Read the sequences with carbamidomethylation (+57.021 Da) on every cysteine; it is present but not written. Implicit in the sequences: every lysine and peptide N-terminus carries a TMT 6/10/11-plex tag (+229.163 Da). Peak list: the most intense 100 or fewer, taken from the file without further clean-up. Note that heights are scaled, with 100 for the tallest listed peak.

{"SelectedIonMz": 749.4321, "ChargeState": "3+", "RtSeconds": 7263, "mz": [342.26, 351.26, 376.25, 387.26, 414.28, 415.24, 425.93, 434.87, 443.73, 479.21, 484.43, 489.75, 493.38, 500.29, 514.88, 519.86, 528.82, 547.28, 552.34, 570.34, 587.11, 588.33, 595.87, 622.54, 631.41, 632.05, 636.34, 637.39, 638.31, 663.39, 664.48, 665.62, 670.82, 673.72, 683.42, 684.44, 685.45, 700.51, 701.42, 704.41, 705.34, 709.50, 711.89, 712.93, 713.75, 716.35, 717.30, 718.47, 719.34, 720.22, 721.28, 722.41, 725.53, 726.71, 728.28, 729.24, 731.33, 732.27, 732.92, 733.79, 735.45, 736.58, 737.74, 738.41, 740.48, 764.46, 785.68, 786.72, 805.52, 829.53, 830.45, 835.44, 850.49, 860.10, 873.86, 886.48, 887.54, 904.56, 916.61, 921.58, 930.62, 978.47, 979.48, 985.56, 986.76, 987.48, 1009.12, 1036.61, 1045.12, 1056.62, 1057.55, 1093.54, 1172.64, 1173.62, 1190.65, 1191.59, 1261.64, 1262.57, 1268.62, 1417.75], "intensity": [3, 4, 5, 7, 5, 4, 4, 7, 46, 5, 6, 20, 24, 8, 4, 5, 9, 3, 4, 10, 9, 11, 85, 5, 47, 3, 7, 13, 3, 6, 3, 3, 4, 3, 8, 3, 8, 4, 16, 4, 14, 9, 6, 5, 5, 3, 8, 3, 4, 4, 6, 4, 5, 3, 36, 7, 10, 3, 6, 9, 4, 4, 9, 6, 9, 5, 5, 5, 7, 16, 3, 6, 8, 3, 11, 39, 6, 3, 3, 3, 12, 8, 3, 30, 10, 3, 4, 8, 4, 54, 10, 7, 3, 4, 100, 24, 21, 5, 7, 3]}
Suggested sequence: ALSSIQGVAPDGANVHLIVR
Chance of being right: 0.99
Also possible: none in contention
Modified residues: only the fixed ones | Chemical formula: C96[13C]4H169N28[15N]O29 | Explained intensity: 67% | Bonds covered: 16 of 19 | Source protein: Fanconi anemia core complex-associated protein 100 (FAAP100, Q0VG06) | Location: 750-769 | Organism: Homo sapiens
Ions assigned:
y3+: 387.26
y4+: 500.29
y5+: 637.39
y6+: 736.58
y7+: 850.49
y8+: 921.58
y9++: 489.75
y10+: 1093.54
y10++: 547.28
y11+: 1190.65
y11++: 595.87
y12+: 1261.64
y12++: 631.41
y14+: 1417.75
y14++: 709.50
b2+: 414.28
b4+: 588.33
b5+: 701.42
b6+: 829.53
b7+: 886.48
b7++: 443.73
b8+: 985.56
b8++: 493.38
b9+: 1056.62
b9++: 528.82
b11+: 1268.62
b12++: 663.39
b17++: 930.62
b19++: 1036.61
y8-NH3+: 904.56
b4-H2O+: 570.34
b5-H2O+: 683.42
b16++ or y17++: 873.86
y5+ M+1: 638.31
b5-H2O+ M+1: 684.44
b6+ M+1: 830.45
b7+ M+1: 887.54
b9+ M+1: 1057.55
y11+ M+1: 1191.59
y12+ M+1: 1262.57

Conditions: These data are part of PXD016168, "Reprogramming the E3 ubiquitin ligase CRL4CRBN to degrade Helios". Taxon: Homo sapiens. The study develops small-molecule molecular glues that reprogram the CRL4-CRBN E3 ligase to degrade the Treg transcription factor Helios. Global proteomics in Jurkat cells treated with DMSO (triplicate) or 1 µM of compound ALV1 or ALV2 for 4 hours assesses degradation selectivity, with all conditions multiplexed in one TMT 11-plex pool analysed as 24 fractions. Sample details: run type: fraction series; strain: Jurkat; material: cells; health: T-cell acute lymphoblastic leukemia cell line; time: 4 hours; tmt channels: vehicle (DMSO) x3, ALV1 1 µM, ALV2 1 µM; fraction: 4. Proteolysis: trypsin. Instrument: Orbitrap Fusion Lumos; fragmentation: CID. Expect fragment mass errors of up to 0.5 m/z.